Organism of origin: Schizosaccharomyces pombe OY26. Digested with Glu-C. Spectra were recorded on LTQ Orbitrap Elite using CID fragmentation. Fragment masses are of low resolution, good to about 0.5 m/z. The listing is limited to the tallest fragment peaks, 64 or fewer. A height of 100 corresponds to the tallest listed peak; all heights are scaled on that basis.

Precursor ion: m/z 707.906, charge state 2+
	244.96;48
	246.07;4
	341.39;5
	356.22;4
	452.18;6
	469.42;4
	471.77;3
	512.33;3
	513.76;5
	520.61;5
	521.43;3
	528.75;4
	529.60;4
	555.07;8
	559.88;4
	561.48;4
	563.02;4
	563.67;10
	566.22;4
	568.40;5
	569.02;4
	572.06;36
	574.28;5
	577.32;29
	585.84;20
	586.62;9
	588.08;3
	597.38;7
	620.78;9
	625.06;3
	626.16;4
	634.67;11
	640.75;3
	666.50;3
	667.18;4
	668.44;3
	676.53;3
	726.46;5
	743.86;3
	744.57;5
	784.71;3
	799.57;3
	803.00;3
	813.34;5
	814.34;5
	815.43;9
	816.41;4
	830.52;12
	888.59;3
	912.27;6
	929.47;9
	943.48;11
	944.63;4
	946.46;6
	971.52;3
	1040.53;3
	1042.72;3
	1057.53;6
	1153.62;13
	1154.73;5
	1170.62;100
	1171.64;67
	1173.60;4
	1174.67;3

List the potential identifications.
KIVQKFAQNIPE [99%]

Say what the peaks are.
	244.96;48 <y2>
	246.07;4 <unknown>
	341.39;5 <unknown>
	356.22;4 <unknown>
	452.18;6 <b4-NH3>
	469.42;4 <unknown>
	471.77;3 <unknown>
	512.33;3 <unknown>
	513.76;5 <unknown>
	520.61;5 <unknown>
	521.43;3 <unknown>
	528.75;4 <unknown>
	529.60;4 <unknown>
	555.07;8 <unknown>
	559.88;4 <unknown>
	561.48;4 <unknown>
	563.02;4 <unknown>
	563.67;10 <unknown>
	566.22;4 <unknown>
	568.40;5 <unknown>
	569.02;4 <unknown>
	572.06;36 <unknown>
	574.28;5 <unknown>
	577.32;29 <unknown>
	585.84;20 <b10^2>
	586.62;9 <unknown>
	588.08;3 <unknown>
	597.38;7 <b5>
	620.78;9 <unknown>
	625.06;3 <unknown>
	626.16;4 <unknown>
	634.67;11 <b11^2 or y11-H2O^2>
	640.75;3 <unknown>
	666.50;3 <unknown>
	667.18;4 <unknown>
	668.44;3 <unknown>
	676.53;3 <unknown>
	726.46;5 <b6-H2O>
	743.86;3 <unknown>
	744.57;5 <unknown>
	784.71;3 <unknown>
	799.57;3 <unknown>
	803.00;3 <unknown>
	813.34;5 <unknown>
	814.34;5 <unknown>
	815.43;9 <b7>
	816.41;4 <b7+i>
	830.52;12 <unknown>
	888.59;3 <unknown>
	912.27;6 <unknown>
	929.47;9 <y8-NH3>
	943.48;11 <b8>
	944.63;4 <b8+i>
	946.46;6 <y8>
	971.52;3 <unknown>
	1040.53;3 <b9-NH3>
	1042.72;3 <unknown>
	1057.53;6 <b9>
	1153.62;13 <b10-NH3>
	1154.73;5 <b10-NH3+i>
	1170.62;100 <b10>
	1171.64;67 <b10+i>
	1173.60;4 <y10>
	1174.67;3 <y10+i>

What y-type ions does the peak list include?
y2, y8 and y10.